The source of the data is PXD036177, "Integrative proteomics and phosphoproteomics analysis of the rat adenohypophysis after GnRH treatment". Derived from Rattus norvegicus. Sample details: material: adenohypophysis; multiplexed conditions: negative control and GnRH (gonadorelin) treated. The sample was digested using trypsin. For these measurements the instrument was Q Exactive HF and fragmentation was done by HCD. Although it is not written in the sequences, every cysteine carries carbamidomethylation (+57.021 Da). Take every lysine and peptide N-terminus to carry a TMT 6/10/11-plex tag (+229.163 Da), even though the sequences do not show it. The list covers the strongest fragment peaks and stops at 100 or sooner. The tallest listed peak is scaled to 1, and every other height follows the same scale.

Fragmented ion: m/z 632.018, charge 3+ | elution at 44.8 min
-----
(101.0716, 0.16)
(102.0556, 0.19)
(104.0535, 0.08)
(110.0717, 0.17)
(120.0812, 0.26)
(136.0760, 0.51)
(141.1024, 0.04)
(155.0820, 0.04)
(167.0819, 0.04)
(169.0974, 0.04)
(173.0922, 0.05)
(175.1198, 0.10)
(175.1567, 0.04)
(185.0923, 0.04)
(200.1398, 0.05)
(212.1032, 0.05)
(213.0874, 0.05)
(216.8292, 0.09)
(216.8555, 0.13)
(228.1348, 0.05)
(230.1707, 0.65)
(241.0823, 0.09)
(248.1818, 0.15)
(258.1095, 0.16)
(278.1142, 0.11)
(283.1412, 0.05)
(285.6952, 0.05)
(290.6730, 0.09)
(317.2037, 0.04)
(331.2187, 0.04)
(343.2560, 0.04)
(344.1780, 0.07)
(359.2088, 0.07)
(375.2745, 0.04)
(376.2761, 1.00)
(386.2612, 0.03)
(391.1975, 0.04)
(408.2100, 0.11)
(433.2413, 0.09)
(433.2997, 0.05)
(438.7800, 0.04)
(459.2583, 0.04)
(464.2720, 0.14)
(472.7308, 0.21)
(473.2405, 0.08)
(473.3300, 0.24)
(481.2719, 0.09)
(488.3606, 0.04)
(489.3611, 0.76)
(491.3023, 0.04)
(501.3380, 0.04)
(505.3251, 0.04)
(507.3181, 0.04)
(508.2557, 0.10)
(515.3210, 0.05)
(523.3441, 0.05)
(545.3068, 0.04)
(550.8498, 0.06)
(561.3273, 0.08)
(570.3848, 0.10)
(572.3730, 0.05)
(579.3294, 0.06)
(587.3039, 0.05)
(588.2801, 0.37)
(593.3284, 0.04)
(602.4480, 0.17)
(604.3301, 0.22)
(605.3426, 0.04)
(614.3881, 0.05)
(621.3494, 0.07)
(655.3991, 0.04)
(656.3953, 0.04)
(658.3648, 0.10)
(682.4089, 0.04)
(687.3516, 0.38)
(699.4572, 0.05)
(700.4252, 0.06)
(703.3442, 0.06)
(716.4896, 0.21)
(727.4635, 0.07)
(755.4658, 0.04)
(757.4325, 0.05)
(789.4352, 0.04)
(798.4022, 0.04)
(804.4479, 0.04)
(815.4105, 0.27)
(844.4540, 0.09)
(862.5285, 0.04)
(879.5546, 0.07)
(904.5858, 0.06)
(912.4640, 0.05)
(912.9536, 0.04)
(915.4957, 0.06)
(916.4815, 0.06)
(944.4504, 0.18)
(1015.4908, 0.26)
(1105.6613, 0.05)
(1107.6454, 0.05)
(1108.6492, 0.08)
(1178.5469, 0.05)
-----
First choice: QDDVQEAYNLIK (confidence 99%)
Mods: only the fixed ones
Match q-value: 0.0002
Species: Rattus norvegicus
Measured neutral mass: 1893.032 Da
Fragment annotation:
mz,ion
376.2761,y1
489.3611,y2
602.4480,y3
716.4896,y4
879.5546,y5
588.2801,b3
687.3516,b4
815.4105,b5
944.4504,b6
1015.4908,b7
1178.5469,b8
699.4572,y4-NH3
862.5285,y5-NH3
391.1975,int(YNL)
101.0716,immonium Q
102.0556,immonium E
136.0760,immonium Y
230.1707,tag ion